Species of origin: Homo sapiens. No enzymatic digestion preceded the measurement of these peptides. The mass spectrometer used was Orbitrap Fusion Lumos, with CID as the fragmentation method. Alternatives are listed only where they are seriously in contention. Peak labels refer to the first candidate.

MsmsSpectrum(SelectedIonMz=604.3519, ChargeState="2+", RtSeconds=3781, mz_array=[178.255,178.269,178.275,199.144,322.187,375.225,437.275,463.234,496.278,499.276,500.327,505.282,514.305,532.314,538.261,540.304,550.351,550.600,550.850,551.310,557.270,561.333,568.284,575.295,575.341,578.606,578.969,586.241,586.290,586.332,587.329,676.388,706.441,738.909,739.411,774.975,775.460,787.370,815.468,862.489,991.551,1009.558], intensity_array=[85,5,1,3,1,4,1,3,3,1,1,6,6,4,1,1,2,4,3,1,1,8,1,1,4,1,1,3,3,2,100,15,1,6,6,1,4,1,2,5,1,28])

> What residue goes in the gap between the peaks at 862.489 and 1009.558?
Taking the difference yields 147.069, in agreement with phenylalanine (F), residue mass 147.068.

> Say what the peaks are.
375.225 y3 +DLK; 575.341 y5 +TV; 676.388 y6 +T; 775.460 y7 +V; 862.489 y8 +S; 1009.558 y9 +F; 505.282 y9^2+; 199.144 b2 +VV; 532.314 b5 +FSV; 991.551 y9-H2O; 496.278 y9-H2O^2+; 514.305 b5-H2O; 815.468 b8-H2O

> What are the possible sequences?
VVFSVTTVDLK
How sure: 0.99

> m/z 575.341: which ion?
What appears at m/z 575.341 is y5, namely the last 5 residues (TVDLK), charge 1+.

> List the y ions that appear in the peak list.
y3, y5, y6, y7, y8 and y9.

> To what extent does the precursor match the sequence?
Computed m/z 604.3503, giving +2.7 ppm error.